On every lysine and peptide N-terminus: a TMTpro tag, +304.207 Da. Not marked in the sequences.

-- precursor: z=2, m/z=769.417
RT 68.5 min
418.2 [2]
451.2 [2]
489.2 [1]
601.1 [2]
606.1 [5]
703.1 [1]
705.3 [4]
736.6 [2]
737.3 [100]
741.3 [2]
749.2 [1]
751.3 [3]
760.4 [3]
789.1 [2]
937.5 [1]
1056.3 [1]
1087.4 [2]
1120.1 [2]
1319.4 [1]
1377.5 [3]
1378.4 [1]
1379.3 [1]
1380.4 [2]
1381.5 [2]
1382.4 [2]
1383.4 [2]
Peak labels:
  418.2 b1 +L
  937.5 b6
  760.4 parent-18^2+
Possible sequences:
- LAAM[Oxidation]TEALNQR - 90%
Modifications: oxidation on M4; Calculated mass: 1536.8255 Da; Cleavages seen: 2 of 10; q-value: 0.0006; Stretches of unproven order: A2-E6, A7-R11

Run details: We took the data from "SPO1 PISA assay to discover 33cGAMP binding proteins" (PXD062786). Sample species: Bacillus phage SPO1. Conditions of this sample: material: phage-infected cell lysate; extract: soluble protein after heat treatment (PISA); multiplexed conditions: buffer control, 3′3′-cGAMP 200 µM, 3′3′-cGG 200 µM; heat gradient 48–58 °C. Enzyme used for proteolysis: trypsin. The spectra come from Orbitrap Eclipse, and fragmentation was by CID. Fragment m/z values are accurate only to about 0.5.